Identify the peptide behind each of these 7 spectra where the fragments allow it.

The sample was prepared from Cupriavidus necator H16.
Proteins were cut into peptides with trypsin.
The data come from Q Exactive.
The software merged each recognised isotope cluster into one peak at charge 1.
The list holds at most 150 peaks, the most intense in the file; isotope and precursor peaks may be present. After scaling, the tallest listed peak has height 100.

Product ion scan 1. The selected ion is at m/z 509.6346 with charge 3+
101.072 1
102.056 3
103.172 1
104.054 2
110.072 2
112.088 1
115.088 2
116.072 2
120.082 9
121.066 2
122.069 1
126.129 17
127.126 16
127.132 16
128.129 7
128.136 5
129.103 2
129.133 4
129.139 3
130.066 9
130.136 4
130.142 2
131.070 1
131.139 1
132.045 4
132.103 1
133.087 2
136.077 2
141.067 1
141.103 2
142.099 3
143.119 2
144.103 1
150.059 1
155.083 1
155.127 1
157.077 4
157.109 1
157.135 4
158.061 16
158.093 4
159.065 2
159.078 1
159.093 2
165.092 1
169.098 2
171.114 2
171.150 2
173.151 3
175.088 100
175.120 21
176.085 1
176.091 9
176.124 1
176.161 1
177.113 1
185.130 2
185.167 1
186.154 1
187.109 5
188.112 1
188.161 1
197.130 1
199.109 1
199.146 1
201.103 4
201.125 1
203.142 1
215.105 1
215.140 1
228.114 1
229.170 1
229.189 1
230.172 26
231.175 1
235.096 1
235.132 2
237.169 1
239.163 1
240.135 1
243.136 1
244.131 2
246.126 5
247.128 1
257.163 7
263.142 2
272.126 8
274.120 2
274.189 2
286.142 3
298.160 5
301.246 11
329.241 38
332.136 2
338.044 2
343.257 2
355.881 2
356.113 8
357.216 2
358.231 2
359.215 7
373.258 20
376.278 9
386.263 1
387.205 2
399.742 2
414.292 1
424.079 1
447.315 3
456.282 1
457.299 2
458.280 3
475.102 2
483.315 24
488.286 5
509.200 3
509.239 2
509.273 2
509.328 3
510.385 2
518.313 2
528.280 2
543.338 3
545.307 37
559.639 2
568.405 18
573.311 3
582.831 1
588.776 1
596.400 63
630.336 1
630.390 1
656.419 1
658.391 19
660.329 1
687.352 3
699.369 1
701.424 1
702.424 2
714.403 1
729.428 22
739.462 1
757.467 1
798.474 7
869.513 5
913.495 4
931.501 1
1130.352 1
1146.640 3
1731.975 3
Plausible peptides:
#1 (tmt)-VPGLW(ox)AIGDVVR, probability 0.90
Elemental formula: C68[13C]4H116N17[15N]O18; Precursor mass error: +0.0 ppm; Protein's organism: Cupriavidus necator
Explained peaks: Imm-R-17 (112.09); tag reporter (126.13); tag reporter (127.13); tag reporter (127.13); tag reporter (128.13); tag reporter (128.14); tag reporter (129.13); tag reporter (129.14); tag reporter (130.14); tag reporter (130.14); tag reporter (131.14); GL-28 internal (143.12); PG internal (155.08); y1-18 (157.11); AI-28 internal (157.14); y1-17 (158.09); Imm-W (159.09); GL internal (171.11); VV-28 internal (171.15); y1 (175.12); y1 isotope (176.12); AI internal (185.13); DV-28 internal (187.11); DV-28 internal isotope (188.11); VV internal (199.15); DV internal (215.11); intact tag (230.17); intact tag isotope (231.18); W(ox)A-28 internal (246.13); W(ox)A-28 internal isotope (247.13); y2-17 (257.16); GDV internal (272.13); W(ox)A internal (274.12); y2 (274.19); IGD internal (286.14); a1 (301.25); b1 (329.24); y3 (373.26); LW(ox)A internal (387.21); b3 (483.32); y4 (488.29); y5-17 (528.28); y5 (545.31); a4 (568.41); b4 (596.40); y6 (658.39); y7 (729.43); b5 (798.47); b6 (869.51); y8-18 (913.50); y8 (931.50)

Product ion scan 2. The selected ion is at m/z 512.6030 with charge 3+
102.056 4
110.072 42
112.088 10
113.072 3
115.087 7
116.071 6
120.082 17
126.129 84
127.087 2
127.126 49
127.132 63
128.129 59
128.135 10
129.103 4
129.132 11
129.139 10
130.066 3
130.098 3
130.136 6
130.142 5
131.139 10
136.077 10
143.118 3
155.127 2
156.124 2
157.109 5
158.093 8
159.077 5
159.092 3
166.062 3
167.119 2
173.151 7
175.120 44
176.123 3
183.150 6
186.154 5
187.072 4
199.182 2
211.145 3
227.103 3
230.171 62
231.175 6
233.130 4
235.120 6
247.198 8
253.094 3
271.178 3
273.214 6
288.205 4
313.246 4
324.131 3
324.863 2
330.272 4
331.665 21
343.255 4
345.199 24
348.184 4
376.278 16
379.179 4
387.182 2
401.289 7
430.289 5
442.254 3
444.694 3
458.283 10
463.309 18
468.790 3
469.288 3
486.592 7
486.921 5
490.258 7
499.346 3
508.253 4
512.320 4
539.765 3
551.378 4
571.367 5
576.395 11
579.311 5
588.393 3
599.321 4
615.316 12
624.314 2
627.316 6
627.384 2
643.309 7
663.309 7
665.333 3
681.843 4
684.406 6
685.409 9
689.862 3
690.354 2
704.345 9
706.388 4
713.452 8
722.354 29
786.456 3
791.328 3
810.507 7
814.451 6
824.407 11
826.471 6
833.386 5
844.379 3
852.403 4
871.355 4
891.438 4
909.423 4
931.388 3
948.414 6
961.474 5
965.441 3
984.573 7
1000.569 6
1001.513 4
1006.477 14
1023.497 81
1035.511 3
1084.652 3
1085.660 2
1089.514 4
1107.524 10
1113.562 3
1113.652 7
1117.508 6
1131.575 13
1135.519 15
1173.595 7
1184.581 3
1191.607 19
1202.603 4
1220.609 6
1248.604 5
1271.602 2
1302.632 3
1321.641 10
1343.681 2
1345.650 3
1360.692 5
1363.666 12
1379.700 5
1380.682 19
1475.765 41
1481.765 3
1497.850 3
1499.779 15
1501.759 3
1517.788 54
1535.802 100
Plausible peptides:
#1 (tmt)-DILNEGPEILR and a calcium ion in place of two protons (+37.947 Da), position not fixed by the fragments, probability 0.90
Explained peaks: Imm-E (102.06); Imm-R-17 (112.09); tag reporter (126.13); tag reporter (127.13); tag reporter (127.13); tag reporter (128.13); tag reporter (128.14); tag reporter (129.13); tag reporter (129.14); tag reporter (130.14); tag reporter (130.14); tag reporter (131.14); y1-18 (157.11); y1-17 (158.09); y1 (175.12); y1 isotope (176.12); intact tag (230.17); intact tag isotope (231.18); y2-17 (271.18); y2 (288.21); b1 (345.20); y3 (401.29); a2 (430.29); b2 (458.28); y4-18 (512.32); y9^2+ (539.77); b3 (571.37); y5 (627.38); y6 (684.41); b4 (685.41); a5 (824.41); y7-18 (833.39); b5 (852.40); b6 (909.42); y8-17 (948.41); y8 (965.44); b7 (1006.48); a8 (1107.52); b8-18 (1117.51); b8 (1135.52); y10-18 (1173.60); y10 (1191.61); a9 (1220.61); b9 (1248.60); b10-18 (1343.68); parent (1535.80)

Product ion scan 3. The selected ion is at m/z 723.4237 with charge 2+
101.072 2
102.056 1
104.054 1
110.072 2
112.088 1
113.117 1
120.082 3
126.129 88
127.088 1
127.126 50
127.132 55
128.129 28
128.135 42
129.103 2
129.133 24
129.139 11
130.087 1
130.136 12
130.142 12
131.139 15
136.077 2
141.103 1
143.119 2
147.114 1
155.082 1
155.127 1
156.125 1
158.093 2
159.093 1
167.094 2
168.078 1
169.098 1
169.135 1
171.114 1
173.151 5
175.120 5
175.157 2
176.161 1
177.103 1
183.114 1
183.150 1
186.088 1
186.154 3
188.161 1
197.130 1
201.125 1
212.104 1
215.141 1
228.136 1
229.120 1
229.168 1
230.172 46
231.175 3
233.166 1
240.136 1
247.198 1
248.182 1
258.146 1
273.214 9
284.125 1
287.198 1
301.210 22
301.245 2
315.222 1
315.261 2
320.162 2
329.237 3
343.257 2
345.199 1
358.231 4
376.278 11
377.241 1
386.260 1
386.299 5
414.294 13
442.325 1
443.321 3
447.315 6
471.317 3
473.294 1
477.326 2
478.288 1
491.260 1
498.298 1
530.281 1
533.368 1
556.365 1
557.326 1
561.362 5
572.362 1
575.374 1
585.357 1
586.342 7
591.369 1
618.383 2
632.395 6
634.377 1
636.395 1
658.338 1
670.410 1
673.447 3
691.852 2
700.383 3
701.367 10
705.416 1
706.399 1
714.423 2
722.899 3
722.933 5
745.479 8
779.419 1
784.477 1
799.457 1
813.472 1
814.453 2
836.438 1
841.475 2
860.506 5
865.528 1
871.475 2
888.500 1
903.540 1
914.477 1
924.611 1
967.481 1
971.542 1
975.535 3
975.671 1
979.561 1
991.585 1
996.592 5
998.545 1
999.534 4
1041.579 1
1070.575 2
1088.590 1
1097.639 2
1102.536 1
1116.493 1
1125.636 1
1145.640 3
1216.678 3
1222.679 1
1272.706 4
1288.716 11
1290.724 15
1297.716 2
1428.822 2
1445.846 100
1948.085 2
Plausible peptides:
#1 (tmt)-AGLN(deam)DLGQAK(tmt), probability 0.99
Elemental formula: C57[13C]8H110N14[15N]2O20; Precursor mass error: +2.6 ppm; Protein's organism: Cupriavidus necator
Explained peaks: Imm-Q (101.07); tag reporter (126.13); tag reporter (127.13); tag reporter (127.13); tag reporter (128.13); tag reporter (128.14); tag reporter (129.13); tag reporter (129.14); tag reporter (130.14); tag reporter (130.14); tag reporter (131.14); intact tag (230.17); intact tag isotope (231.18); a1 (273.21); b1 (301.21); b2 (358.23); y1 (376.28); a3 (443.32); y2 (447.32); b3 (471.32); y3 (575.37); b4 (586.34); y4 (632.40); b5 (701.37); parent-18^2+ (714.42); y5 (745.48); b6 (814.45); y6 (860.51); b7 (871.48); a8 (971.54); y7 (975.54); b8 (999.53); b9 (1070.58); y9 (1145.64); parent (1445.85)

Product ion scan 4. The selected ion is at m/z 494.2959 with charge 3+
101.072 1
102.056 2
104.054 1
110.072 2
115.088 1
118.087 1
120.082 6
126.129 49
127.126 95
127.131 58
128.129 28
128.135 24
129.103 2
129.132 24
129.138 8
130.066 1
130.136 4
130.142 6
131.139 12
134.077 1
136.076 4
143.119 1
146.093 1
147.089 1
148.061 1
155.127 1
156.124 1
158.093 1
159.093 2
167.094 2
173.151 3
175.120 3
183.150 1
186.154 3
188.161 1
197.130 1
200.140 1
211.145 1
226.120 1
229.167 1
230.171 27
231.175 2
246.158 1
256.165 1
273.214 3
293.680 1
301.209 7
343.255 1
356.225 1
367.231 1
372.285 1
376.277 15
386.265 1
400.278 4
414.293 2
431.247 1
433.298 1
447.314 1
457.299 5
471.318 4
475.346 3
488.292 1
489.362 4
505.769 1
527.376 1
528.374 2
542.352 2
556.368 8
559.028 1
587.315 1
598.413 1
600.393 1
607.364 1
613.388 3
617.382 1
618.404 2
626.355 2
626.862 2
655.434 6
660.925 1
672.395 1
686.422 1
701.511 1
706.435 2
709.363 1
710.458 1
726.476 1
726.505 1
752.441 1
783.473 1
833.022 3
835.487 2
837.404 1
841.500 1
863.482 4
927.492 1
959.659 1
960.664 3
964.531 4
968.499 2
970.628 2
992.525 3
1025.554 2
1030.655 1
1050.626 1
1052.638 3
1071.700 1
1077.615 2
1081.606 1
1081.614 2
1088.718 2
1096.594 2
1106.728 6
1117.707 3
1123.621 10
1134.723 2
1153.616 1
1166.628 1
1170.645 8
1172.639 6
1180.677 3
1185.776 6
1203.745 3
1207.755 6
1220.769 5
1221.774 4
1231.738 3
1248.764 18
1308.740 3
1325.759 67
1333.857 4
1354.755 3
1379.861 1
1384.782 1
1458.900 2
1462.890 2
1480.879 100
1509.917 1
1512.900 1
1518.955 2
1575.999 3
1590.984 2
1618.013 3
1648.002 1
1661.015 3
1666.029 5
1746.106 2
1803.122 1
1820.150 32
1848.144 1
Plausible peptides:
#1 (tmt)-AVAAAVEELK(tmt) plus a sodium ion in place of a proton (+21.982 Da), site not determined, probability 0.40
#2 something else, probability 0.60
Explained peaks: Imm-E (102.06); tag reporter (126.13); tag reporter (127.13); tag reporter (127.13); tag reporter (128.13); tag reporter (128.14); tag reporter (129.13); tag reporter (129.14); tag reporter (130.14); tag reporter (130.14); tag reporter (131.14); intact tag (230.17); intact tag isotope (231.18); a1 (273.21); b1 (301.21); a2 (372.29); y1 (376.28); b2 (400.28); b3 (471.32); parent-18^3+ (488.29); y2 (489.36); b4 (542.35); y3-18 (600.39); b5 (613.39); y3 (618.40); a7 (835.49); b7 (863.48); a8 (964.53); b8 (992.53); y8 (1081.61); y9 (1180.68); parent (1480.88)

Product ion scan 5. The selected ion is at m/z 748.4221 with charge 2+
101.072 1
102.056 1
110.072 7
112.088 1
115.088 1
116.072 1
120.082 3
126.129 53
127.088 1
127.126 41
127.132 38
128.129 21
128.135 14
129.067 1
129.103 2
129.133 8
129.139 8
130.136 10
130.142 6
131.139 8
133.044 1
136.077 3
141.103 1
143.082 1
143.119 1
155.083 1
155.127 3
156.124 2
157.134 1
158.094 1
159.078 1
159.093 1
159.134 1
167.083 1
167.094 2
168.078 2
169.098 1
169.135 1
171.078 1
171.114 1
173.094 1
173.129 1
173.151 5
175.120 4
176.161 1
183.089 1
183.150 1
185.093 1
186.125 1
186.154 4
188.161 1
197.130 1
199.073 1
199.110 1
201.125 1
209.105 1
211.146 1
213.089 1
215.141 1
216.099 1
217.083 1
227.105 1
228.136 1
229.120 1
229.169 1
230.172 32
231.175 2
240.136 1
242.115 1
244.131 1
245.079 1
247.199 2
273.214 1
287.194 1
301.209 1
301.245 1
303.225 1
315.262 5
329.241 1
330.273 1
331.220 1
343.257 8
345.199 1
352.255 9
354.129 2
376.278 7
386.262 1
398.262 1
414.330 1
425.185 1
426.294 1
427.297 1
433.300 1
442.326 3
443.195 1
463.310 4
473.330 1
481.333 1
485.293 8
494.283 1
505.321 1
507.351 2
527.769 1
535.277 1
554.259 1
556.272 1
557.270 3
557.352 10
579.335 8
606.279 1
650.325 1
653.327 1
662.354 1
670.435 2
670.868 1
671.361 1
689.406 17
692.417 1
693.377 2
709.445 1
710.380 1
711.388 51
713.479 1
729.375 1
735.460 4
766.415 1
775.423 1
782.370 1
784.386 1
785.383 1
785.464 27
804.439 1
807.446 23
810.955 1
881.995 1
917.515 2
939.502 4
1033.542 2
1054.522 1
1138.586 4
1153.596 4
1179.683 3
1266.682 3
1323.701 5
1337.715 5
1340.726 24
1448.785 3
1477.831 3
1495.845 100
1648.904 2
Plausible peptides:
#1 (tmt)-IVDIDPESK(tmt) + a sodium ion in place of a proton (+21.982 Da) (site open), probability 0.90
Protein's organism: Cupriavidus necator
Explained peaks: Imm-E (102.06); tag reporter (126.13); tag reporter (127.13); tag reporter (127.13); tag reporter (128.13); tag reporter (128.14); tag reporter (129.13); tag reporter (129.14); tag reporter (130.14); tag reporter (130.14); tag reporter (131.14); intact tag (230.17); intact tag isotope (231.18); a1 (315.26); b1 (343.26); y1 (376.28); a2 (414.33); b2 (442.33); y2 (463.31); y7^2+ (527.77); b3 (579.34); y4 (689.41); b4 (692.42); y5 (804.44); b5 (807.45); y6 (917.52); b7 (1033.54); y7 (1054.52); y8 (1153.60); parent (1495.85)

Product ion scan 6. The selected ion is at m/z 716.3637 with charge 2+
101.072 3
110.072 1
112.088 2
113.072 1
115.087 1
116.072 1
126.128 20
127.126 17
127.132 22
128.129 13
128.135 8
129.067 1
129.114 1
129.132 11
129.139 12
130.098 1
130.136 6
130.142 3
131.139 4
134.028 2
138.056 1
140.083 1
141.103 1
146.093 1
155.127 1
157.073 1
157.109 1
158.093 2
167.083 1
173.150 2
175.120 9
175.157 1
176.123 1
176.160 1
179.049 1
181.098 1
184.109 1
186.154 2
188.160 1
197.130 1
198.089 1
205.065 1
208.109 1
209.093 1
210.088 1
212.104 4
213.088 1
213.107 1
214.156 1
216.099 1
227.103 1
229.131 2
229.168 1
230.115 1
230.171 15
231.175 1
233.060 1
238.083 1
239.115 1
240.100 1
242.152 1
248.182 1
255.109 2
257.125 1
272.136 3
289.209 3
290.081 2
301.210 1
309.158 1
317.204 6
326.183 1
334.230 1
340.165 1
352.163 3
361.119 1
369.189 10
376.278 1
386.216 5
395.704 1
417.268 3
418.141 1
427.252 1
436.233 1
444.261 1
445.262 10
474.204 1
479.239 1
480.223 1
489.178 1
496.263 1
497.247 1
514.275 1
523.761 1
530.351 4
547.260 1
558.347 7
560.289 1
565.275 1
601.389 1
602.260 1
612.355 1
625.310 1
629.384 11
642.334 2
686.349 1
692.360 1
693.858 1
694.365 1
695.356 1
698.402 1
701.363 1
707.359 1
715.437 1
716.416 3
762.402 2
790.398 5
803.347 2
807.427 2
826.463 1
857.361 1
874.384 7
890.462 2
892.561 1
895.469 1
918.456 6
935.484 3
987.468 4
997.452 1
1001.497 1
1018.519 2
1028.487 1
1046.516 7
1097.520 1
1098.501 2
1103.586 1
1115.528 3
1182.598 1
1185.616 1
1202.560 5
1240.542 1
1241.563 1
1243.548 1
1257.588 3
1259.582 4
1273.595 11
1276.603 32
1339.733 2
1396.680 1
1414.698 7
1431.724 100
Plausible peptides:
#1 (tmt)-SQIAC(cam)Q(deam)QPNR, probability 0.98
Elemental formula: C55[13C]4H99N18[15N]O20S; Precursor mass error: -0.7 ppm; Protein's organism: Cupriavidus necator
Explained peaks: Imm-Q (101.07); Imm-R-17 (112.09); tag reporter (126.13); tag reporter (127.13); tag reporter (127.13); tag reporter (128.13); tag reporter (128.14); Imm-R (129.11); tag reporter (129.13); tag reporter (129.14); tag reporter (130.14); tag reporter (130.14); tag reporter (131.14); y1-18 (157.11); y1-17 (158.09); y1 (175.12); y1 isotope (176.12); intact tag (230.17); intact tag isotope (231.18); y2-17 (272.14); a1 (289.21); b1 (317.20); QPN internal (340.17); AC(cam)Q(deam) internal (361.12); y3-17 (369.19); y3 (386.22); a2 (417.27); C(cam)Q(deam)Q internal (418.14); b2-18 (427.25); b2 (445.26); IAC(cam)Q(deam) internal (474.20); AC(cam)Q(deam)Q internal (489.18); y4-18 (496.26); y4-17 (497.25); y4 (514.28); a3 (530.35); b3 (558.35); a4 (601.39); b4-17 (612.36); b4 (629.38); parent-18^2+ (707.36); y6 (803.35); y7-17 (857.36); y7 (874.38); a6 (890.46); b6 (918.46); y8 (987.47); a7 (1018.52); b7 (1046.52); y9-17 (1098.50); y9 (1115.53); parent (1431.72)

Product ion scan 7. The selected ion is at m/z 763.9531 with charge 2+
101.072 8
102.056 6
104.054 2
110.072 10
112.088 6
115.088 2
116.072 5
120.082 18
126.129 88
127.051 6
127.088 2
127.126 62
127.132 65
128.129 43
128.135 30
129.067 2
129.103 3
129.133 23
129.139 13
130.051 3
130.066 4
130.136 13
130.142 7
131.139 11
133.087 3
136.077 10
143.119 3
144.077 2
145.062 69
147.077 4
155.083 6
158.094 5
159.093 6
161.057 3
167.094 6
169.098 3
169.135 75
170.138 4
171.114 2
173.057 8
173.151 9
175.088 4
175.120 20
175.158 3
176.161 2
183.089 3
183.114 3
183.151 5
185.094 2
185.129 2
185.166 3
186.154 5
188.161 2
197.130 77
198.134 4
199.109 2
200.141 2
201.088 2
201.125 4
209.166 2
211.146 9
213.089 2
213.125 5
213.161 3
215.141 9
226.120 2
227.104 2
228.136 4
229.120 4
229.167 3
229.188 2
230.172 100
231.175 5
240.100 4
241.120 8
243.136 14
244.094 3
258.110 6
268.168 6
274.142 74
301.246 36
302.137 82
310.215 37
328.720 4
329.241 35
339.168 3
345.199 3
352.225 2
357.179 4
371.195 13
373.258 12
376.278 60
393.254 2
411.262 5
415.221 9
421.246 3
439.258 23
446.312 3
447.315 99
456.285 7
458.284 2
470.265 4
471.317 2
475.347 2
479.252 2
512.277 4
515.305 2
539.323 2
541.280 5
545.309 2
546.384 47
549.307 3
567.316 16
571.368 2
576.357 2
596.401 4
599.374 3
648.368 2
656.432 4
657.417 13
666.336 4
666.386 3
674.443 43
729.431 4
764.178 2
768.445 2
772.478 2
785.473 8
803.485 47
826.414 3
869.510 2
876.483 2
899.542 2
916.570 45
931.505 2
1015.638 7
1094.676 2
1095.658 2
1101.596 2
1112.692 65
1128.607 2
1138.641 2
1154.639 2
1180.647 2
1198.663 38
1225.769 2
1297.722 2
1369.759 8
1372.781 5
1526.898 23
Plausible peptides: none found